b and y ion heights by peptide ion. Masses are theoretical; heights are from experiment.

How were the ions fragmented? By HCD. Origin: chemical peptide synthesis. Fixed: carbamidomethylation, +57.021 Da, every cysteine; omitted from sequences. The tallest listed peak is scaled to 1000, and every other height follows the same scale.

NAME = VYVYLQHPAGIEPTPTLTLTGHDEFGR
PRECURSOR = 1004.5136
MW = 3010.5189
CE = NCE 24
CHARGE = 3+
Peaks
263.14 = 250 b2
362.21 = 167 b3
638.35 = 83 b5
722.36 = 750 y13^2+
760.34 = 83 y6
766.41 = 83 b6
817.36 = 333 y7
821.42 = 417 y15^2+
903.47 = 417 b7
918.41 = 417 y8
1031.49 = 167 y9
1055.03 = 1000 y20^2+
1123.56 = 250 y21^2+
1132.54 = 250 y10
1241.67 = 167 b11
1245.62 = 83 y11
1370.71 = 333 b12
1443.72 = 250 y13
1568.81 = 167 b14
END

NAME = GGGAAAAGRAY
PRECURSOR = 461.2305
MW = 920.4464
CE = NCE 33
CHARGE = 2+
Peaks
115.05 = 60 b2
172.07 = 360 b3
182.08 = 50 y1
243.11 = 250 b4
253.12 = 30 y2
314.15 = 160 b5
385.18 = 60 b6
409.22 = 20 y3
466.24 = 330 y4
537.28 = 690 y5
608.32 = 1000 y6
669.34 = 20 b9
679.35 = 780 y7
750.39 = 50 y8
807.41 = 30 y9
END

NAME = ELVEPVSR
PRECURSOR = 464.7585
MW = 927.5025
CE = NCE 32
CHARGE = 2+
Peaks
175.12 = 60 y1
229.64 = 140 y4^2+
243.13 = 180 b2
262.15 = 100 y2
342.20 = 30 b3
361.22 = 40 y3
458.27 = 1000 y4
587.31 = 380 y5
686.38 = 420 y6
799.47 = 10 y7
END